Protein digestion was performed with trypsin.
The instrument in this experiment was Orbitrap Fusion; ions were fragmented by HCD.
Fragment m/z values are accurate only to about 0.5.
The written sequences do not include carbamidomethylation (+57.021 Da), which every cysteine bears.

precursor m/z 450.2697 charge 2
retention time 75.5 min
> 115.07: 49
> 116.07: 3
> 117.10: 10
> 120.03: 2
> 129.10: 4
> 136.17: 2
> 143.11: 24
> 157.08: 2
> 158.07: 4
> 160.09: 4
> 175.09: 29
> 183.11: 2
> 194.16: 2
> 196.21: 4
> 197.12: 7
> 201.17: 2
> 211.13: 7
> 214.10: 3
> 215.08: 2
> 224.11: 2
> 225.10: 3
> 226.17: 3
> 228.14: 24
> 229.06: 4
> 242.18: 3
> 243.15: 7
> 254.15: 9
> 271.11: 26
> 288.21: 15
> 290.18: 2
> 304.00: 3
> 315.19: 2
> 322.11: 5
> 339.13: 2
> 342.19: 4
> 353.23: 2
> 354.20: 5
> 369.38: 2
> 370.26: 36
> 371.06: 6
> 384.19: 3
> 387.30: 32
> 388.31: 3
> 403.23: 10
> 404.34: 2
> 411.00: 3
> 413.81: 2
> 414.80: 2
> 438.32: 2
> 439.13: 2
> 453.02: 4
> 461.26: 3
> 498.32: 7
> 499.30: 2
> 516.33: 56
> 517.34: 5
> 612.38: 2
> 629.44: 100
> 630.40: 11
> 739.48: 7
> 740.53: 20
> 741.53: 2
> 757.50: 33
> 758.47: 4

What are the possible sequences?
[+43.0058]-VQLEVLR - 0.90

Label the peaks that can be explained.
115.07 a1, 143.11 b1, 157.08 y1-H2O, 158.07 y1-NH3, 175.09 y1, 243.15 a2, 254.15 b2-NH3, 271.11 b2, 288.21 y2, 315.19 y5(2+), 370.26 y3-NH3 or y6-H2O(2+), 384.19 b3, 387.30 y3, 388.31 y3 isotope, 498.32 y4-H2O, 516.33 y4, 517.34 y4 isotope, 629.44 y5, 630.40 y5 isotope, 739.48 y6-H2O, 740.53 y6-NH3, 741.53 y6-NH3 isotope, 757.50 y6, 758.47 y6 isotope

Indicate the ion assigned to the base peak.
m/z 629.44 corresponds to y5, i.e. the last 5 residues (LEVLR), charge 1+.

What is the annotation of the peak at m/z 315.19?
The m/z 315.19 peak is y5(2+), meaning the last 5 residues (LEVLR), charge 2+.

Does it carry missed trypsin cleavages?
It has none.